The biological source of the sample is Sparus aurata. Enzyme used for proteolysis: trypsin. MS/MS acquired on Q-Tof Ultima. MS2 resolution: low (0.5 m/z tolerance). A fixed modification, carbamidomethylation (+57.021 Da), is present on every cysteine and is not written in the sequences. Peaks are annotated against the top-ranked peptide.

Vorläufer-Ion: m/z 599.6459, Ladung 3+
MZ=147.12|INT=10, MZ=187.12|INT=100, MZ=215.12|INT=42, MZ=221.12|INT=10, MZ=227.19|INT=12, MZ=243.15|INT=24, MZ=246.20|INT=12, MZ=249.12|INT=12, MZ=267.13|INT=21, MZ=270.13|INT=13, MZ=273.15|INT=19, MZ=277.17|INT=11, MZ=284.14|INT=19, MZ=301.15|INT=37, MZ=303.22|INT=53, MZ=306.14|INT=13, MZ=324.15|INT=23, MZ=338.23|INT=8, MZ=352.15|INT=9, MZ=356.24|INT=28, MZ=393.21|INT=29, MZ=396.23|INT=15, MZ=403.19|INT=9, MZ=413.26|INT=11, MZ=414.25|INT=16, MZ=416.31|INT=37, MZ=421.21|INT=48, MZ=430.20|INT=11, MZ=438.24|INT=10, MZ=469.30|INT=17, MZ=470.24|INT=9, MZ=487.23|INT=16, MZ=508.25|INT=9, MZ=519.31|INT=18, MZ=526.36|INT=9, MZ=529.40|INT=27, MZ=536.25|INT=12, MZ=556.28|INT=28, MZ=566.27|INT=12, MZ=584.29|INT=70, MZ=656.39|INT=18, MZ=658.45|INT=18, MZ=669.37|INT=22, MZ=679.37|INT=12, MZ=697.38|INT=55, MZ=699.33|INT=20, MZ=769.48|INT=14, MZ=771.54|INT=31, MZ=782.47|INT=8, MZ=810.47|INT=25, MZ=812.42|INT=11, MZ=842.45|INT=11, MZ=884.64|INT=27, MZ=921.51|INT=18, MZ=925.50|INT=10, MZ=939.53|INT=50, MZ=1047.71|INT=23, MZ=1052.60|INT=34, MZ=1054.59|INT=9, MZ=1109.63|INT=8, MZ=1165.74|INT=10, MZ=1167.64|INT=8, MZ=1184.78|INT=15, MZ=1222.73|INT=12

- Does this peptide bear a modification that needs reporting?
  No, there is none to report.

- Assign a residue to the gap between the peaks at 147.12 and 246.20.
  The residue mass of valine (V) is 99.07, which matches the gap of 99.08.

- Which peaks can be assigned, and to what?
  y(1) 147.12 | y(2) 246.20 | y(3) 303.22 | y(4) 416.31 | y(5) 529.40 | y(6) 658.45 | y(7) 771.54 | y(8) 884.64 | y(9) 1047.71 | y(10) 1184.78 | b(2) 215.12 | a(2) 187.12

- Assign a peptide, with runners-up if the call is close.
  DVDPGEHYILELLGVK
P(correct): 99%